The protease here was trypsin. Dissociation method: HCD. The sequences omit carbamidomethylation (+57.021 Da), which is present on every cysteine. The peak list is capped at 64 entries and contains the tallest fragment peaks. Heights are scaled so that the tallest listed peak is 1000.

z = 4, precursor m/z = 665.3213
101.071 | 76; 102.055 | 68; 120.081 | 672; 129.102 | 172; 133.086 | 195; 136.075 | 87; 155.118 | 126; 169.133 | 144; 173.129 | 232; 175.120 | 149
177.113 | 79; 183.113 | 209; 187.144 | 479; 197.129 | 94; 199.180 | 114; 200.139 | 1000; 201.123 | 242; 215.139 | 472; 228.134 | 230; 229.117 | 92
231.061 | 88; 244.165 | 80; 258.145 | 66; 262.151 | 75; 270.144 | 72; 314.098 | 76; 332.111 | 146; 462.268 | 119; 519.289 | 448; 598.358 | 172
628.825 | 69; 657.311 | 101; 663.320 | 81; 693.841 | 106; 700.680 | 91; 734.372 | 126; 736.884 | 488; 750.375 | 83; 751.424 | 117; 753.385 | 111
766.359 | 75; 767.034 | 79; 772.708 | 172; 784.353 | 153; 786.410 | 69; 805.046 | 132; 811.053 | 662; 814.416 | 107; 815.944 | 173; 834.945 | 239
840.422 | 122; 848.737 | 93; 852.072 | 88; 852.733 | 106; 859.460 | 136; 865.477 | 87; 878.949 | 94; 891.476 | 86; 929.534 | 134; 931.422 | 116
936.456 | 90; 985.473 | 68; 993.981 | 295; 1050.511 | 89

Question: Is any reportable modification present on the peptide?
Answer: No, nothing to report.

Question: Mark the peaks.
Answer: a2+ = 200.14 | imm F = 120.08 | y21+++ = 811.05 | internal-TI-CO = 187.14 | internal-TI = 215.14 | y5+ = 519.29 | y17++ = 993.98 | internal-SI = 201.12 | internal-SI-CO = 173.13 | b2+ = 228.13 | internal-SI-H2O = 183.11 | y20+++ = 772.71 | y1+ = 175.12 | internal-DDT = 332.11 | y19+++ = 734.37 | y8+ = 840.42 | y4+ = 462.27 | y7+ = 753.39 | y14++ = 814.42 | y12++ = 693.84 | y15++ = 878.95 | internal-TI-H2O = 197.13 | y22+++ = 848.74 | internal-LD = 229.12 | y18+++ = 700.68 | y16++ = 936.46 | y18++ = 1050.51 | internal-DD = 231.06 | y13++ = 750.38 | internal-DDT-H2O = 314.10 | y2+ = 262.15 | y17-NH3++ = 985.47 | imm E = 102.06 | internal-EK = 258.15

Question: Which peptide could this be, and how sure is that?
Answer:
* NLDDTIDDEKLRNEFSSFGSISR - secure